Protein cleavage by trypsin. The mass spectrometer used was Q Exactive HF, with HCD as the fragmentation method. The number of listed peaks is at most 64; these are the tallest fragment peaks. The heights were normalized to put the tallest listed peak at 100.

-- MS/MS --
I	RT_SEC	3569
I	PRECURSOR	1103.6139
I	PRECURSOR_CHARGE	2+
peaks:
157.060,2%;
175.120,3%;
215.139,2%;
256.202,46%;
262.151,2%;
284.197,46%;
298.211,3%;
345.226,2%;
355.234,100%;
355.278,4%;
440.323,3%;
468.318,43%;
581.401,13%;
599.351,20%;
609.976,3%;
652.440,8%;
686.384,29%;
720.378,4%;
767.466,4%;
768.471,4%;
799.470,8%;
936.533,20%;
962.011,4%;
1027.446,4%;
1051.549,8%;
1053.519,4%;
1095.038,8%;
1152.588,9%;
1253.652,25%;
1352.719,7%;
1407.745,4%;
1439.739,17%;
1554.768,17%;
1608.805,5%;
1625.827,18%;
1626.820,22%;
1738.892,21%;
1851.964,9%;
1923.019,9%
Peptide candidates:
1) (cam)-ILAILADSVTTDHISPAGNIK (leaning)
Measured neutral mass: 2205.213 Da
Fragment matches: {"256.20": "a2", "284.20": "b2", "298.21": "int. LAI", "355.23": "b3", "440.32": "a4", "468.32": "b4", "581.40": "b5", "599.35": "y6", "652.44": "b6", "686.38": "y7", "720.38": "y14 2+", "767.47": "b7", "799.47": "y8", "936.53": "y9", "962.01": "y19 2+", "1051.55": "y10", "1152.59": "y11", "1253.65": "y12", "1352.72": "y13", "1407.75": "b13", "1439.74": "y14", "1554.77": "y15", "1608.81": "y16-NH3", "1625.83": "y16", "1626.82": "y16 isotope", "1738.89": "y17", "1851.96": "y18", "1923.02": "y19"}